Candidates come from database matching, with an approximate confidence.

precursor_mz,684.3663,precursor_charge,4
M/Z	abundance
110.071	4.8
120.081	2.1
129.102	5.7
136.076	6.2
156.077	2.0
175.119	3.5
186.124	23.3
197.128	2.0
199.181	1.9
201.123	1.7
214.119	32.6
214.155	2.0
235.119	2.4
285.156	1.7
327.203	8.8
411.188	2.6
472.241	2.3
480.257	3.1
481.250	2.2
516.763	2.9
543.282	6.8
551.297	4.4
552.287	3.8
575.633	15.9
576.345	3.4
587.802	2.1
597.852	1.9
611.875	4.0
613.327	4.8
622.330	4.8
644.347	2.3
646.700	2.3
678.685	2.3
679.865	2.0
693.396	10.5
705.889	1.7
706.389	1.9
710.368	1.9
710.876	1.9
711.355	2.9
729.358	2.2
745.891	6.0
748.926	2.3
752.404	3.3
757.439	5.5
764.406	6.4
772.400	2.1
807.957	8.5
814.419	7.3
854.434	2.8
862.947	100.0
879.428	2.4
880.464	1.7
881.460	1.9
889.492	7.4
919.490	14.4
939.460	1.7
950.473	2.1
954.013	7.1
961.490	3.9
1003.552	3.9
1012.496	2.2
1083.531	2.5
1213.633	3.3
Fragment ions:
y1 +R: 175.119
y10++: 576.345
y11++ +A: 611.875
y12++ +Y: 693.396
y13++ +Q: 757.439
y14++ +T: 807.957
y15++ +Y: 889.492
y16++ +E: 954.013
y17++ +V: 1003.552
b7: 729.358
y13-NH3++: 748.926
b4-NH3: 411.188
b7-H2O: 711.355
b9-H2O: 939.460
a2: 214.155
parent-H2O++++: 679.865
imm(Y): 136.076
Candidate peptides:
  QLADMGLVEYTQYAPVKLTPQGRR (confidence 90%)
Modified residues: none; Chemical formula: C121H196N34O36S; Theoretical neutral mass: 2733.4272 Da; Share of listed intensity explained: 19%; Bond coverage: 9 of 23; Protein match: Transcriptional regulator MntR (Amuc_0246, B2UME0); Residues: 47-70; Taxon: Akkermansia muciniphila; Precursor neutral mass: 2733.436 Da

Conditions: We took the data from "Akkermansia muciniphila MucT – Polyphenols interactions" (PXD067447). The origin of the sample is Akkermansia muciniphila ATCC BAA-835. Recorded for this sample: strain: MucT (ATCC BAA-835); material: cells; medium: basal medium; treatment: vehicle control; time: 12 h. Proteins were subjected to digestion with trypsin. Instrument used: Orbitrap Exploris 480. Fragmentation used: HCD.